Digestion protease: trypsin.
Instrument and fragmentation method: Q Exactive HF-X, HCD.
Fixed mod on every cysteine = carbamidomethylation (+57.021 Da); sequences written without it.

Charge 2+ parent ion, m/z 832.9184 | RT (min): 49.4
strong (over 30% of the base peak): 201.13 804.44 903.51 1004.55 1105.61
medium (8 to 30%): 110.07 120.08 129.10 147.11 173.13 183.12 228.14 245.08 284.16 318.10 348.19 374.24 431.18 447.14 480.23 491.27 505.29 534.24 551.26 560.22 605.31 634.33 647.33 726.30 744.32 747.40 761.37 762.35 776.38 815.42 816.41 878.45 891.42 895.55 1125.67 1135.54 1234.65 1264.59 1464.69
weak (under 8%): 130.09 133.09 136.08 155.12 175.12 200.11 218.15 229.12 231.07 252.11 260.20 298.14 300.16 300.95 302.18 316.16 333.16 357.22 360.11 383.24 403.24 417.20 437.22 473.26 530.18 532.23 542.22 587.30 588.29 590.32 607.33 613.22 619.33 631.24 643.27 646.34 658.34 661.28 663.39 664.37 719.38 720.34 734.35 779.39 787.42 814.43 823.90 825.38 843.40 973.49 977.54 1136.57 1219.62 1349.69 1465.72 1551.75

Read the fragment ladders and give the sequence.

A precursor at m/z 832.9184 with charge 2+ means a neutral mass of 1663.822 Da.

Reading from the C-terminal end, the y series starts at water plus a proton (19.018):
y1 147.11: +128.09 = K
y2 260.20: +113.09 = L/I
y3 374.24: +114.04 = N
y4 505.29: +131.05 = M
y5 634.33: +129.04 = E
y7 804.44: +170.11 = a gap that fits A + V, or G + L/I (order open)
y8 903.51: +99.07 = V
y9 1004.55: +101.04 = T
y10 1105.61: +101.06 = T
y11 1234.65: +129.04 = E
y12 1349.69: +115.04 = D
y14 1551.75: +202.06 = a gap that fits A + M, or D + S (order open)
Delta mass, final y ion to intact peptide (MH+): 113.08 = L/I

From the N-terminus, the b series, with one proton (1.007) as its origin:
b2 201.13: +200.12 = a gap that fits L/I + S, or T + V (order open)
b3 316.16: +115.03 = D
b4 431.18: +115.02 = D
b5 560.22: +129.04 = E
b6 661.28: +101.06 = T

b 201.13 plus y 1551.75 differs from the neutral mass plus two protons by 87.04 = S

What the steps support is LSDDETTV[170.11]EMNLK; they leave the rest open. L stands for leucine or isoleucine, which have the same mass.

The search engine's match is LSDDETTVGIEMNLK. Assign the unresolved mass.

GI weighs 170.106, for the gap of 170.11.
Whole peptide: calculated 1663.797 Da, measured 1663.822.

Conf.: 99%
Peak assignments: 147.11 y1, 260.20 y2, 374.24 y3, 505.29 y4, 634.33 y5, 804.44 y7, 903.51 y8, 1004.55 y9, 1105.61 y10, 1234.65 y11, 1349.69 y12, 1551.75 y14, 776.38 y14(2+), 201.13 b2, 316.16 b3, 431.18 b4, 560.22 b5, 661.28 b6, 129.10 y1-H2O, 130.09 y1-NH3, 357.22 y3-NH3, 183.12 b2-H2O, 298.14 b3-H2O, 744.32 b7-H2O, 173.13 a2, 532.23 a5, 228.14 int(NL), 231.07 int(DD), 245.08 int(DE), 284.16 int(TTV-H2O), 300.16 int(GIE), 302.18 int(TTV), 318.10 int(SDD), 360.11 int(DDE), 447.14 int(SDDE)